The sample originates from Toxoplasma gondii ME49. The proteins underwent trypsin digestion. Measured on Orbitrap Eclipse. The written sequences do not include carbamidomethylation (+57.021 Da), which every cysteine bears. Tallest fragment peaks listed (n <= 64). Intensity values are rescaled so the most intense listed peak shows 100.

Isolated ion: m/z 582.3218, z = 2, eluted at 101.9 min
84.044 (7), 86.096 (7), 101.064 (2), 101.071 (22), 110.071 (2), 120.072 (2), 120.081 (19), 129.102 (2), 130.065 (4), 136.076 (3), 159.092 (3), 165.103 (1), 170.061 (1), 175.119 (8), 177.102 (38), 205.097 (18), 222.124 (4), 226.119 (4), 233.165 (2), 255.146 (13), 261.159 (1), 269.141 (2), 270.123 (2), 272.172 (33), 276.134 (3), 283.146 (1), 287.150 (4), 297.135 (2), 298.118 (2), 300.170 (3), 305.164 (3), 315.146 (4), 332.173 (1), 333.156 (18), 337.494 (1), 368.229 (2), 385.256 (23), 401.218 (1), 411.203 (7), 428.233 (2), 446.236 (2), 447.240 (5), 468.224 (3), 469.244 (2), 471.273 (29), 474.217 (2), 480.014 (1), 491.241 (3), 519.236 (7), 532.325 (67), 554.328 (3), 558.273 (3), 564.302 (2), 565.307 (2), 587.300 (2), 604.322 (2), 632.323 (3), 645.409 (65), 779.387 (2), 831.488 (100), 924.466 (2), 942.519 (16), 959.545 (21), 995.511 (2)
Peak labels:
175.119	y_1
272.172	y_2
385.256	y_3
532.325	y_4
645.409	y_5
831.488	y_6
959.545	y_7
205.097	b_2
333.156	b_3
519.236	b_4
632.323	b_5
779.387	b_6
255.146	y_2-NH3
368.229	y_3-NH3
942.519	y_7-NH3
315.146	b_3-H2O
177.102	a_2
305.164	a_3
491.241	a_4
604.322	a_5
233.165	LF-CO internal
261.159	LF internal
276.134	FQ internal
300.170	WL internal
428.233	QWL internal
447.240	WLF internal
84.044	imm Q-NH3
86.096	imm L/I
101.071	imm Q
120.081	imm F
159.092	imm W
ID: GFQWLFLPR (prob. 99%)
Error: +0.3 ppm
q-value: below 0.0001
Protein: Membrane protein FtsH1 (TGME49_259260, S8F7C1)
Protein positions: 939-947
Protein's organism: Toxoplasma gondii
Residues whose order the peaks leave open: G1-F2